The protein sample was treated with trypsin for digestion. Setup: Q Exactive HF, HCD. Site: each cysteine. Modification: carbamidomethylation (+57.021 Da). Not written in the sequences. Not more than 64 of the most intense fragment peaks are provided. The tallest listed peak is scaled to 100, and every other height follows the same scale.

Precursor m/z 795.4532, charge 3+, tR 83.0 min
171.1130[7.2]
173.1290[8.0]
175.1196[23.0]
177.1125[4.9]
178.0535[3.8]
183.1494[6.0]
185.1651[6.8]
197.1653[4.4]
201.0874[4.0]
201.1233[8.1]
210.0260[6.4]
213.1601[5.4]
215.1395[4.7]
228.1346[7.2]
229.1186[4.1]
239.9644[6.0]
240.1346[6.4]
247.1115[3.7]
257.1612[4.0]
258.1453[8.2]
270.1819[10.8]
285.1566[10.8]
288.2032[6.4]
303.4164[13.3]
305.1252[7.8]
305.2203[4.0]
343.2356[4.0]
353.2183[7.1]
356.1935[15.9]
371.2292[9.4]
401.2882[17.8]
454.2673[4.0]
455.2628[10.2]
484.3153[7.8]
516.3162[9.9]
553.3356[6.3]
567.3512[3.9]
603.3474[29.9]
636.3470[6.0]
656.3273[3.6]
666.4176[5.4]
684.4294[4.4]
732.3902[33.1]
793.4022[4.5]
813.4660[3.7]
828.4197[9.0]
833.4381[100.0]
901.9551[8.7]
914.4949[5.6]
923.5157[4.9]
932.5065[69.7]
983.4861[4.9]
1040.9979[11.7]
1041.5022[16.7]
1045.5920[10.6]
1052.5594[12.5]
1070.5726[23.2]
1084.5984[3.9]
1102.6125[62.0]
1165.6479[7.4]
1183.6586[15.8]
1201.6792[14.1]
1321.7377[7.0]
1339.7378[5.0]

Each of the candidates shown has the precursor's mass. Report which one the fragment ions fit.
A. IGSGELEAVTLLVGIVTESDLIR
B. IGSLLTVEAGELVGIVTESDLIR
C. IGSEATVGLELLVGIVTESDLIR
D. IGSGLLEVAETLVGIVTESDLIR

B: IGSLLTVEAGELVGIVTESDLIR.

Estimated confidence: 99%
Peak labels: 833.44 y7, 932.51 y8, 1102.61 y10, 732.39 y6, 603.35 y5, 1070.57 b11, 175.12 y1, 401.29 y3, 1183.66 b12, 1201.68 y11, 1052.56 b11-18, 270.18 int(LVG), 1045.59 y9, 516.32 y4, 371.23 b4, 258.15 b3, 201.12 int(SL), 173.13 int(SL-28), 484.32 b5, 1165.65 b12-18, 171.11 b2, 353.22 b4-18, 1321.74 b14-18, 185.17 int(LV-28), 240.13 b3-18, 288.20 y2, 914.49 y8-18, 213.16 int(LV), 666.42 b7-18, 1339.74 b14, 923.52 b10-18, 215.14 int(LT), 684.43 b7, 229.12 int(VE), 201.09 int(EA), 343.24 a4, 567.35 b6-18, 1084.60 y10-18, 813.47 b8